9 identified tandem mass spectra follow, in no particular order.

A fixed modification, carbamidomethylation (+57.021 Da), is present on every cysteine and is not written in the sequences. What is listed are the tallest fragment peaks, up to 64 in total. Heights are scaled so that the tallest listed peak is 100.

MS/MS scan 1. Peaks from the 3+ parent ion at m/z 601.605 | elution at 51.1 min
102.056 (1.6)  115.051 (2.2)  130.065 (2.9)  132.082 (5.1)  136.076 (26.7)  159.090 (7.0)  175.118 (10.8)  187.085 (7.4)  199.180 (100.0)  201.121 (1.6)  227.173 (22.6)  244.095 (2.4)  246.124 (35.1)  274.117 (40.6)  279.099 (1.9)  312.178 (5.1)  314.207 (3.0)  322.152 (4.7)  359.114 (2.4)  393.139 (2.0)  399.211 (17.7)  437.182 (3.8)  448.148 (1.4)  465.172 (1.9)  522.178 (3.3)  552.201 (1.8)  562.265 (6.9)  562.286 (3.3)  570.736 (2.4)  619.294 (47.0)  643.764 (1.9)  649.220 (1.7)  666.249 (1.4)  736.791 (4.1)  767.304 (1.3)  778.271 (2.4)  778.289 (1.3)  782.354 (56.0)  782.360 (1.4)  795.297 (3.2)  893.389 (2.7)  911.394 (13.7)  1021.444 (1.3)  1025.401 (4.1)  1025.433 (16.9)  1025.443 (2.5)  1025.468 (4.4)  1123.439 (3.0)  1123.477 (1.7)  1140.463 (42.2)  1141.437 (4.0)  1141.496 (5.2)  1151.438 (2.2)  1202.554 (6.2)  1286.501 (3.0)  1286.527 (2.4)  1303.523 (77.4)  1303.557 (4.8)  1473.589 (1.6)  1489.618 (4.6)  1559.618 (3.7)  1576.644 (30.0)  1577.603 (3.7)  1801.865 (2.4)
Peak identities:
* 102.056 = imm(E)
* 136.076 = imm(Y)
* 159.090 = imm(W)
* 175.118 = y1
* 199.180 = a2
* 201.121 = internal-IS
* 227.173 = b2
* 246.124 = internal-SW-CO
* 274.117 = internal-SW
* 312.178 = y2
* 314.207 = b3
* 393.139 = internal-YDN
* 399.211 = y3
* 437.182 = internal-SWY
* 465.172 = internal-WYD
* 522.178 = internal-YDNE
* 562.265 = y4
* 570.736 = y9²⁺
* 619.294 = y5
* 643.764 = y10-NH3²⁺
* 736.791 = y11-NH3²⁺
* 782.360 = y6
* 893.389 = y7-H2O
* 911.394 = y7
* 1021.444 = b8
* 1025.443 = y8
* 1123.439 = y9-NH3
* 1140.463 = y9
* 1286.501 = y10-NH3
* 1303.523 = y10
* 1489.618 = y11
* 1559.618 = y12-NH3
* 1576.644 = y12
Top candidate: LISWYDNEYGYSHR
Match probability: 99%
Runners-up: none
Molecular formula: C83H111N21O25
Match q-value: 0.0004

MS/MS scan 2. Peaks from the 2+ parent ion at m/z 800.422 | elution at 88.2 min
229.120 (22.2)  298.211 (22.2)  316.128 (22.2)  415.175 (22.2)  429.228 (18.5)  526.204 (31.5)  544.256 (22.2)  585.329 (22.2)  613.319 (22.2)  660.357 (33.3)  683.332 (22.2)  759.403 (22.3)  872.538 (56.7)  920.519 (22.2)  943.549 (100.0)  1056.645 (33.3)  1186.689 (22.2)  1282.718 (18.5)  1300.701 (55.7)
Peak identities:
* 229.120 = b2
* 298.211 = internal-LAL
* 415.175 = b4
* 429.228 = y4-NH3
* 526.204 = b5-H2O
* 660.357 = y6
* 943.549 = y9
* 1056.645 = y10
* 1300.701 = y12
Top candidate: DLADELALVDVALDK
Match probability: 90%
Runners-up: none
Molecular formula: C70H118N16O26
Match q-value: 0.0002

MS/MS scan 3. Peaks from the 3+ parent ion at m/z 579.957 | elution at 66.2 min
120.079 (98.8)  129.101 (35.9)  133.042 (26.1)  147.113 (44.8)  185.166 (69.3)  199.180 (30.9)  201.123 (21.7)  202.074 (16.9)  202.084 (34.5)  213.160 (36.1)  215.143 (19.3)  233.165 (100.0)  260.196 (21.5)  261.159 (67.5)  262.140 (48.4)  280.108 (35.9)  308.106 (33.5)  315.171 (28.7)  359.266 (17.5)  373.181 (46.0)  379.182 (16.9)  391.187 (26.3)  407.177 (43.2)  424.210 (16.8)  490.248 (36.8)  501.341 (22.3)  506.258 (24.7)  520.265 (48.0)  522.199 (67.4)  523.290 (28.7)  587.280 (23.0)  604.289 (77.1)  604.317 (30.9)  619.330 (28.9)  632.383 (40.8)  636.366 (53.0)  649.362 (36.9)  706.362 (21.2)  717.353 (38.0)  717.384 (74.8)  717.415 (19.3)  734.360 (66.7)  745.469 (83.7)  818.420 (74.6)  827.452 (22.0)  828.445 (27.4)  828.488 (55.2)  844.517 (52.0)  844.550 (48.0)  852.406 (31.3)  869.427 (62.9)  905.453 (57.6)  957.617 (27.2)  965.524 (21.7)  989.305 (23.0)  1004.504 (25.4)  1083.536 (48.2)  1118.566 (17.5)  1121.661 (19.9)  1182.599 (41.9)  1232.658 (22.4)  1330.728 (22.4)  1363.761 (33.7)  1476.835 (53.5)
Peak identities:
* 120.079 = imm(F)
* 129.101 = y1-H2O
* 133.042 = imm(C(cam))
* 147.113 = y1
* 185.166 = a2
* 213.160 = b2
* 262.140 = y2
* 391.187 = y3
* 407.177 = internal-CFV
* 490.248 = y4
* 520.265 = b4
* 522.199 = internal-CFVD
* 604.289 = y5
* 619.330 = b5
* 706.362 = a6
* 717.384 = y6
* 734.360 = b6
* 818.420 = y7
* 905.453 = y8
Top candidate: VICFVDVSTLNVEDK
Match probability: 99%
Runners-up: none
Molecular formula: C76H124N18O26S
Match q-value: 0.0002

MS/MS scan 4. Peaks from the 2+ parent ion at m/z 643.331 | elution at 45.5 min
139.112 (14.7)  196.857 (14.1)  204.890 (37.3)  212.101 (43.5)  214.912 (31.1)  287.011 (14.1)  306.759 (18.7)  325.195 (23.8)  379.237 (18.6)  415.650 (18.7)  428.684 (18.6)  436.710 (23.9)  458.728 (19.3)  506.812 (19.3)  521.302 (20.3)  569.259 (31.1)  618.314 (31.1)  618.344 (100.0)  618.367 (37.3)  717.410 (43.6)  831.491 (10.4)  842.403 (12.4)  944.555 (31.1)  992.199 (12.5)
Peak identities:
* 521.302 = y5
* 569.259 = b5
* 618.344 = y6
* 717.410 = y7
* 944.555 = y9
Top candidate: EDPNLVPSISSK
Match probability: 90%
Runners-up: none
Molecular formula: C55H92N14O21
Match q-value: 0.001

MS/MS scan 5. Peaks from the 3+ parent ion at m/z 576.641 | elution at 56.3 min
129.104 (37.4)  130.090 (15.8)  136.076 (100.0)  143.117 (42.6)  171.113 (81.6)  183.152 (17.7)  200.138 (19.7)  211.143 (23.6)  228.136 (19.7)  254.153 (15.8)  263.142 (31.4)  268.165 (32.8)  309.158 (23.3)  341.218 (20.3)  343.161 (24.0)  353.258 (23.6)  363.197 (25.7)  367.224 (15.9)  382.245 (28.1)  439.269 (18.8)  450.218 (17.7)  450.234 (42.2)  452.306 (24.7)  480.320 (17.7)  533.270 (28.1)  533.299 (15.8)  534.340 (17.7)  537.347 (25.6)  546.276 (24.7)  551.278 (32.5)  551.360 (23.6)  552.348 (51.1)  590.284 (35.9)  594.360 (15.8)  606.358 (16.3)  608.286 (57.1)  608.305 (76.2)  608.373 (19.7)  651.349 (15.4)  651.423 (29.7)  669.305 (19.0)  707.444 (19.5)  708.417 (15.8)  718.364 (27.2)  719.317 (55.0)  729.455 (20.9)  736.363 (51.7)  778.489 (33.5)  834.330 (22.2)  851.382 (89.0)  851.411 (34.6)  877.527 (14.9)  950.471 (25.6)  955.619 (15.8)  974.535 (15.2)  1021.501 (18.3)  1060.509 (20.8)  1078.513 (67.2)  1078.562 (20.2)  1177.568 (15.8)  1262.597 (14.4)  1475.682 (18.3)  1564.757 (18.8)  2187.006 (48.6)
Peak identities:
* 143.117 = a2
* 171.113 = b2
* 228.136 = internal-VGA
* 268.165 = internal-LGP
* 341.218 = b4
* 343.161 = internal-VDQ
* 363.197 = y3
* 450.234 = y4
* 533.270 = y5-H2O
* 551.278 = y5
* 551.360 = b6
* 590.284 = y6-H2O
* 608.305 = y6
* 707.444 = b8
* 736.363 = y7
* 778.489 = b9
* 851.382 = y8
* 950.471 = y9
* 1021.501 = y10
* 1060.509 = y11-H2O
* 1078.513 = y11
* 1177.568 = y12
Top candidate: AVLGPLVGAVDQGTSSTR
Match probability: 99%
Runners-up: none
Molecular formula: C73H126N22O26
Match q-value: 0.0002

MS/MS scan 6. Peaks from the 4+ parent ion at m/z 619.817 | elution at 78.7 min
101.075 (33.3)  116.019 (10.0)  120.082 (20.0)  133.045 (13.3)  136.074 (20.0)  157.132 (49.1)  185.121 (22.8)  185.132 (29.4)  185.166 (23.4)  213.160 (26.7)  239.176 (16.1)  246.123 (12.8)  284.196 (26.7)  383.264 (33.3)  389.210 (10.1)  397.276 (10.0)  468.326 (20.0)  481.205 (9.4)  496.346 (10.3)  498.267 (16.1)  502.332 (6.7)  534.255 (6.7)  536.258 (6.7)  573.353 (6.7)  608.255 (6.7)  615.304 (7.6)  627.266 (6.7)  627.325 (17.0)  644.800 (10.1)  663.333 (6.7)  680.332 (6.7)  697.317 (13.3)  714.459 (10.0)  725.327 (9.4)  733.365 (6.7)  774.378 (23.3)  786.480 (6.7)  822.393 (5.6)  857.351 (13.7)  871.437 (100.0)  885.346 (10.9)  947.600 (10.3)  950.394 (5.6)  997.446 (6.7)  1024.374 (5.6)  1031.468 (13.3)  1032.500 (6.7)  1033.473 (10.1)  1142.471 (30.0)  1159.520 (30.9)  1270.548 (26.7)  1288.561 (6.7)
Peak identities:
* 120.082 = imm(F)
* 133.045 = imm(C(cam))
* 136.074 = imm(Y)
* 157.132 = a2
* 185.166 = internal-LV-CO
* 213.160 = internal-LV
* 284.196 = b3
* 383.264 = internal-VLVA
* 397.276 = b4
* 481.205 = internal-EDHV
* 496.346 = b5
* 498.267 = y4
* 714.459 = b7
* 725.327 = internal-PFEDHV
* 774.378 = y6
* 871.437 = y7
* 1031.468 = y8
* 1142.471 = y9-NH3
* 1159.520 = y9
* 1270.548 = y10-NH3
Top candidate: ALVLVAFAQYLQQCPFEDHVK
Match probability: 90%
Runners-up: none
Molecular formula: C115H174N28O31S
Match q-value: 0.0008

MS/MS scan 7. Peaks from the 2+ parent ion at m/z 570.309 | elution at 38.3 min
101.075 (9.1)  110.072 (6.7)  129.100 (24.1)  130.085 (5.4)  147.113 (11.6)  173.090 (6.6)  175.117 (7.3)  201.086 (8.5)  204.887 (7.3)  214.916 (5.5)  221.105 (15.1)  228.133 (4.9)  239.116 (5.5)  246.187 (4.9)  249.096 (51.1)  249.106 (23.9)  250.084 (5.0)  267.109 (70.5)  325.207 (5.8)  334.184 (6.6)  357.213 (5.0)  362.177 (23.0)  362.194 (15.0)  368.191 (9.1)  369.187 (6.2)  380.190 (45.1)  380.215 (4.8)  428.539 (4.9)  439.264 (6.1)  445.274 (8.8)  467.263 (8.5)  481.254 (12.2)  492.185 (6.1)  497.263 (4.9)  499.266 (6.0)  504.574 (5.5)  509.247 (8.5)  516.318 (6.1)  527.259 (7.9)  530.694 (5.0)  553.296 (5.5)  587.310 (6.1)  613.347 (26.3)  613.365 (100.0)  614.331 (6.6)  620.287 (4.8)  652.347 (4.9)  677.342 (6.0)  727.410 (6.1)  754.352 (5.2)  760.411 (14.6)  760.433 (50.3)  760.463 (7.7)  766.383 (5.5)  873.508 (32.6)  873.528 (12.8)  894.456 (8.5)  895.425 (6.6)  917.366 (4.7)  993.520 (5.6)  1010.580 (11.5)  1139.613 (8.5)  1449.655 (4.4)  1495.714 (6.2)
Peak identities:
* 110.072 = imm(H)
* 130.085 = y1-NH3
* 147.113 = y1
* 228.133 = internal-QV
* 239.116 = a2
* 249.096 = b2-H2O
* 267.109 = b2
* 357.213 = y3-NH3
* 362.177 = b3-H2O
* 368.191 = internal-PAAQ
* 380.190 = b3
* 445.274 = y4
* 467.263 = internal-PAAQV
* 497.263 = b9²⁺
* 499.266 = a4
* 509.247 = b4-H2O
* 516.318 = y5
* 527.259 = b4
* 613.365 = y6
* 677.342 = b6-H2O
* 760.433 = y7
* 766.383 = b7
* 873.528 = y8
* 894.456 = b8
* 993.520 = b9
* 1010.580 = y9
* 1139.613 = precursor
Top candidate: EHLFPAAQVK
Match probability: 99%
Runners-up: none
Molecular formula: C53H82N14O14
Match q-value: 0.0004

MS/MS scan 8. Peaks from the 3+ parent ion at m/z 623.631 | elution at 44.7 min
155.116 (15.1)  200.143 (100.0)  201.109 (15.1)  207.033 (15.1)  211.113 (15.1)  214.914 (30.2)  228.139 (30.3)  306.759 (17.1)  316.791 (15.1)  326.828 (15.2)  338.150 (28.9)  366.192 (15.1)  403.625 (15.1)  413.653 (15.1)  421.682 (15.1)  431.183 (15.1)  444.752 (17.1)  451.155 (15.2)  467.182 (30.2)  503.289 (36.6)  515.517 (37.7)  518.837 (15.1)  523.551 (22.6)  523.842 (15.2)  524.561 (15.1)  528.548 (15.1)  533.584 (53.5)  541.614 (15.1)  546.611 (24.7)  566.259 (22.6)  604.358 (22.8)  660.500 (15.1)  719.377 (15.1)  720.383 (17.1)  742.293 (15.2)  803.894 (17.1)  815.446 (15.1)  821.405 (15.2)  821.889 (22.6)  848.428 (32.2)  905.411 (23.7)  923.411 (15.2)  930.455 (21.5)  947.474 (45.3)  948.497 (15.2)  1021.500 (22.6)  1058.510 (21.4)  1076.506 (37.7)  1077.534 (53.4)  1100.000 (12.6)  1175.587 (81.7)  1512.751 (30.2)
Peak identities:
* 200.143 = a2
* 228.139 = b2
* 338.150 = internal-AEH
* 503.289 = y4
* 719.377 = y6
* 821.405 = y14²⁺
* 848.428 = y7
* 905.411 = b8-NH3
* 930.455 = y8-NH3
* 947.474 = y8
* 1021.500 = b9
* 1058.510 = y9-H2O
* 1076.506 = y9
* 1175.587 = y10
* 1512.751 = y13
Top candidate: NLEAEHVEVEDTTLNR
Match probability: 99%
Runners-up: none
Molecular formula: C77H125N23O31
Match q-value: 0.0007

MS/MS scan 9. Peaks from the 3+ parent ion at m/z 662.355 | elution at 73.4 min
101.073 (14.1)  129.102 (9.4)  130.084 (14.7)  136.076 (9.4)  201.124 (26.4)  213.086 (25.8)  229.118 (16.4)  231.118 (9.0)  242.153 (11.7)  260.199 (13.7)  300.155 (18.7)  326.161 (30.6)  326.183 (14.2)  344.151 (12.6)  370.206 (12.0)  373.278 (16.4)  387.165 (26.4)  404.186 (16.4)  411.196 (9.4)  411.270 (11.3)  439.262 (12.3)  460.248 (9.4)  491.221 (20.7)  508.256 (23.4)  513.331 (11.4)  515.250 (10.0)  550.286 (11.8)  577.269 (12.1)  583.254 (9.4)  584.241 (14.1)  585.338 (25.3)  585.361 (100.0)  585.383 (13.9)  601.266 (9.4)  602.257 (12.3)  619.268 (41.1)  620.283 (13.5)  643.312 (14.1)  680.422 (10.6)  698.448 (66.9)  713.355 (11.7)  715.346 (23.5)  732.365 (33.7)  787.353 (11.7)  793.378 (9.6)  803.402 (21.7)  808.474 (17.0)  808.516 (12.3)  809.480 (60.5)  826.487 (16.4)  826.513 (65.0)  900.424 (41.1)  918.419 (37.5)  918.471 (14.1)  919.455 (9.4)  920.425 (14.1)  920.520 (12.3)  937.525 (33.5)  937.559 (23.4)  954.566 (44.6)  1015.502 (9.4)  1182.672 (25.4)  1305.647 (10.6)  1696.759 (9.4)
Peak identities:
* 129.102 = y1-H2O
* 201.124 = internal-DL-CO
* 213.086 = internal-PD
* 229.118 = internal-DL
* 260.199 = y2
* 300.155 = internal-LAD
* 370.206 = internal-LQQ
* 373.278 = y3
* 387.165 = b3-NH3
* 404.186 = b3
* 491.221 = b4
* 585.361 = y5
* 601.266 = b5-H2O
* 602.257 = b5-NH3
* 680.422 = y6-H2O
* 698.448 = y6
* 715.346 = b6-NH3
* 732.365 = b6
* 803.402 = b7
* 809.480 = y7-NH3
* 826.513 = y7
* 900.424 = b8-H2O
* 918.419 = b8
* 937.525 = y8-NH3
* 954.566 = y8
* 1182.672 = y10
Top candidate: QFQSQLADLQQLPDILK
Match probability: 99%
Runners-up: none
Molecular formula: C89H145N23O28
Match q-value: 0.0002

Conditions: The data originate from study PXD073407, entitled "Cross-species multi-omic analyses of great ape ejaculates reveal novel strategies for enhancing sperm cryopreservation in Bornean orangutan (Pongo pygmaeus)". The study's record names Pan troglodytes and Pongo pygmaeus. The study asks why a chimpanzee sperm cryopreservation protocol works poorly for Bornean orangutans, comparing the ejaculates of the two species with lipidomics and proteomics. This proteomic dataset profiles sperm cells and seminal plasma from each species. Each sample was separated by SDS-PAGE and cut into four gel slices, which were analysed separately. Protease used: trypsin. The experiment used Orbitrap Fusion as its mass spectrometer.